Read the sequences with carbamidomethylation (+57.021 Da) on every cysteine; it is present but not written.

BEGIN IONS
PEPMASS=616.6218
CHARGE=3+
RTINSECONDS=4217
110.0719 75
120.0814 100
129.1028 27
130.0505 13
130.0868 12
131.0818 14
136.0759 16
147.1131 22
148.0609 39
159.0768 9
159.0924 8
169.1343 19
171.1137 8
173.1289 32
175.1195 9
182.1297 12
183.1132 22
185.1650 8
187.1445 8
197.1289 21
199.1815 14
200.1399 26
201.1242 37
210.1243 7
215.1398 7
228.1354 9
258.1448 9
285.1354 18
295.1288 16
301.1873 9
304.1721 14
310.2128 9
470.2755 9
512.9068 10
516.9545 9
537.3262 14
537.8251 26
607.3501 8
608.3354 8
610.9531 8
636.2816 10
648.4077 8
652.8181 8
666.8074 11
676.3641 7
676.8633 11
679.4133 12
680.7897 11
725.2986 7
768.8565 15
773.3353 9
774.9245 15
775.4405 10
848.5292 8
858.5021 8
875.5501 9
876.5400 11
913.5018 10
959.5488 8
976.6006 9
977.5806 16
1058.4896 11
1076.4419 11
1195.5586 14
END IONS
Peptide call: QVLFHFTSDHHFGFE
Certainty: firm, 99%
Calculated monoisotopic mass: 1846.8427 Da
Precursor error: +0.5 ppm
Bonds covered: 7 of 14
Protein: Cytochrome c oxidase subunit 3 (mt-co3, Q9MIY4)
Protein's organism: Danio rerio
Order not shown by the fragments: Q1-V2, L3-F4, H5-F6, T7-D9, H11-G13
Peak labels:
immonium H 110.0719
immonium F 120.0814
y1-H2O 130.0505
y1 148.0609
a2 200.1399
b2-H2O 210.1243
b2 228.1354
internal FH 285.1354
y2 295.1288
b5-H2O^2 304.1721
b4-H2O 470.2755
precursor-NH3^3 610.9531
y5 636.2816
b11-NH3^2 666.8074
y11^2 680.7897
b13-NH3^2 768.8565
y6 773.3353
b9-NH3 1058.4896
y9 1076.4419
b10-NH3 1195.5586

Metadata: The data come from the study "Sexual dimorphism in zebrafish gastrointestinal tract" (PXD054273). Sample organism: Danio rerio. Recorded for this sample: material: gastrointestinal tract. enzyme=trypsin. How were the spectra acquired? On Q Exactive HF, using HCD.